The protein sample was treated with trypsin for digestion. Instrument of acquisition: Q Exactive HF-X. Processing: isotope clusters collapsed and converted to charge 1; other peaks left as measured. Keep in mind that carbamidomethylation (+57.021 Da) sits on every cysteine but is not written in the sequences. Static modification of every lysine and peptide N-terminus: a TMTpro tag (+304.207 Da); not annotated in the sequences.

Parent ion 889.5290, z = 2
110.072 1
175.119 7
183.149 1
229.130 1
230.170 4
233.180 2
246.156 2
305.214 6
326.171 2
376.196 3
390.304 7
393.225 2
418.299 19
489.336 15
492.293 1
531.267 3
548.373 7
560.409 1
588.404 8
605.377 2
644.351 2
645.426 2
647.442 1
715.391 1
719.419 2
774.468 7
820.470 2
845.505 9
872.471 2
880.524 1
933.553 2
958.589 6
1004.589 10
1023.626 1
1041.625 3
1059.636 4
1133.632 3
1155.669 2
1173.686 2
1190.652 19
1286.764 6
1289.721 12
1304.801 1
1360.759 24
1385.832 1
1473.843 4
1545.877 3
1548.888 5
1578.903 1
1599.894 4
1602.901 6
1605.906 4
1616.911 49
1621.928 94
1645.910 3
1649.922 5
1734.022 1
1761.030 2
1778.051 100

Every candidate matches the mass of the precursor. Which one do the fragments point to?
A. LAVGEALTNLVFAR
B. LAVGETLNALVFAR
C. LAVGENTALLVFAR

Answer A: LAVGEALTNLVFAR. Series b and y, matched ions: 24 for A, 18 for B and 18 for C.

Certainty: firm
Annotated peaks: {"y1+": 175.119, "y2+": 246.156, "y3+": 393.225, "y4+": 492.293, "y5+": 605.377, "y6+": 719.419, "y7+": 820.470, "y8+": 933.553, "y9+": 1004.589, "y10+": 1133.632, "y11+": 1190.652, "y12+": 1289.721, "y13+": 1360.759, "b1+": 418.299, "b2+": 489.336, "b3+": 588.404, "b4+": 645.426, "b5+": 774.468, "b6+": 845.505, "b7+": 958.589, "b8+": 1059.636, "b9+": 1173.686, "b10+": 1286.764, "b11+": 1385.832, "y2-NH3+": 229.130, "y3-NH3+": 376.196, "b8-H2O+": 1041.625, "b9-H2O+": 1155.669, "a1+": 390.304, "a3+": 560.409, "prec-H2O++": 880.524, "prec+": 1778.051, "tag ion": 305.214}